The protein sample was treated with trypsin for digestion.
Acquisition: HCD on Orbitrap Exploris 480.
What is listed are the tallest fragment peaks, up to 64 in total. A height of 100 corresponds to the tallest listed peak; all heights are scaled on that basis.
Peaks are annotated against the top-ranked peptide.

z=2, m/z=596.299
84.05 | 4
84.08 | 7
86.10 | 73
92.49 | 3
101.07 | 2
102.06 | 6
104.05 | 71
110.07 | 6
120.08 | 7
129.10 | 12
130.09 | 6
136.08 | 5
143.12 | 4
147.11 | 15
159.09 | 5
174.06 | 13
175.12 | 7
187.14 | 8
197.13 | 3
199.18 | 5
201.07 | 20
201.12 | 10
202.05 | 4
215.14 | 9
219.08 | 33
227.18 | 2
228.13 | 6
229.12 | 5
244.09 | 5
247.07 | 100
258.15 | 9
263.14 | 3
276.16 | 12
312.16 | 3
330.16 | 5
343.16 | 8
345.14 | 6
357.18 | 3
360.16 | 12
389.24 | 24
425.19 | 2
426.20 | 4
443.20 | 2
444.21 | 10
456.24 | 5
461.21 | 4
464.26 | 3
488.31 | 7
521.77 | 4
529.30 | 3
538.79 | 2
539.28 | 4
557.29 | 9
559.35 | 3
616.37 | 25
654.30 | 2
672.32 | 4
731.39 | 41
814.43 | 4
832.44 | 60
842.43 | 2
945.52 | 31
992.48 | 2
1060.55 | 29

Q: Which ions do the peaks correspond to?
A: 84.05 [imm. E-18], 84.08 [imm. K-17], 86.10 [imm. L/I], 102.06 [imm. E], 104.05 [imm. M], 129.10 [y1-18], 130.09 [y1-17], 147.11 [y1], 187.14 [internal LT-28], 197.13 [internal LT-18], 201.12 [internal DL-28], 215.14 [internal LT], 219.08 [a2], 228.13 [internal GAV], 229.12 [internal DL], 244.09 [internal DGA], 247.07 [b2], 258.15 [y2-18], 276.16 [y2], 312.16 [internal DLT-18], 330.16 [internal DLT], 343.16 [internal DGAV], 345.14 [internal TDGA], 360.16 [b3], 389.24 [y3], 443.20 [b4-18], 461.21 [b4], 464.26 [y9-18^2+], 488.31 [y4], 521.77 [y10-18^2+], 559.35 [y5], 616.37 [y6], 731.39 [y7], 814.43 [y8-18], 832.44 [y8], 945.52 [y9], 1060.55 [y10]

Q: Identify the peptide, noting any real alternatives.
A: MDLTDGAVLEK [99%]

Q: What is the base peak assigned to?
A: m/z: 247.07 | Ion: b2 | Description: the first 2 residues (MD), charge 1+

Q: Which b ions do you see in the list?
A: b2, b3 and b4.

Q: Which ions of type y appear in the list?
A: y1, y2, y3, y4, y5, y6, y7, y8, y9 and y10.